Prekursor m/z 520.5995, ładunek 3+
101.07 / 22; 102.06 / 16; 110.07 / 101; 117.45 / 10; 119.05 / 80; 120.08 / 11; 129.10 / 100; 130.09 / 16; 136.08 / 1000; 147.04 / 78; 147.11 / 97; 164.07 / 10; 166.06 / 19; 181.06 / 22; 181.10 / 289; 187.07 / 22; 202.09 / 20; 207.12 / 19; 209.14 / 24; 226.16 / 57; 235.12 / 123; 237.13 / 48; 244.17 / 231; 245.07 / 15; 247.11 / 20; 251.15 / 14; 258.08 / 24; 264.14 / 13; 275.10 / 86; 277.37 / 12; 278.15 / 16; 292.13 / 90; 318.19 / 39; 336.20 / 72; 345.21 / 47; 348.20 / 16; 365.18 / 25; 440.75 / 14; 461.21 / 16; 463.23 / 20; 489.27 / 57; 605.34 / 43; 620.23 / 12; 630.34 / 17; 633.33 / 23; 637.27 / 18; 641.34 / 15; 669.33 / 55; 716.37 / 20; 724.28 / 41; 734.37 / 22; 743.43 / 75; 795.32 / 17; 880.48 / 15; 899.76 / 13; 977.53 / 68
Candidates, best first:
1) YQYQPHIDGITPK (99%)
Chemical formula: C72H106N18O21
Monoisotopic mass: 1558.7780 Da
Error: -0.8 ppm
Protein: Cytochrome b-c1 complex subunit 10, mitochondrial (NCU16844, V5IP95)
Measured neutral mass: 1558.777 Da
Order taken from the database: Y1-Q2, Y3-Q4, D8-I10
Ions assigned: 101.07 = Imm-Q | 110.07 = Imm-H | 129.10 = y1-H2O | 130.09 = y1-NH3 | 136.08 = Imm-Y | 147.11 = y1 | 207.12 = internal PH-CO | 226.16 = y2-H2O | 235.12 = internal PH | 244.17 = y2 | 251.15 = internal HI | 264.14 = a2 | 275.10 = b2-NH3 | 292.13 = b2 | 345.21 = y3 | 348.20 = internal PHI | 440.75 = y8^2 | 463.23 = internal PHID | 489.27 = y9^2 | 630.34 = y6 | 633.33 = internal PHIDGI | 743.43 = y7 | 880.48 = y8 | 977.53 = y9

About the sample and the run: Sampled organism(s): Neurospora crassa. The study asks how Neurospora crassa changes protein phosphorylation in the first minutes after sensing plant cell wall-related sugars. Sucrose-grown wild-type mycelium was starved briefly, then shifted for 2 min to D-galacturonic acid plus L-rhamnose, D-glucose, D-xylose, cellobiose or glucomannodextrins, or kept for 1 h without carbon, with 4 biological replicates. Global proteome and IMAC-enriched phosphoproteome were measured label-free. Sample conditions: strain: FGSC 2489; genotype: wild type; medium: Vogel's salts, pre-grown on 2% sucrose; treatment: D-xylose; dose: 2 mM; time: 2 minute. The peptides result from digestion with trypsin. The instrument in this experiment was Q Exactive.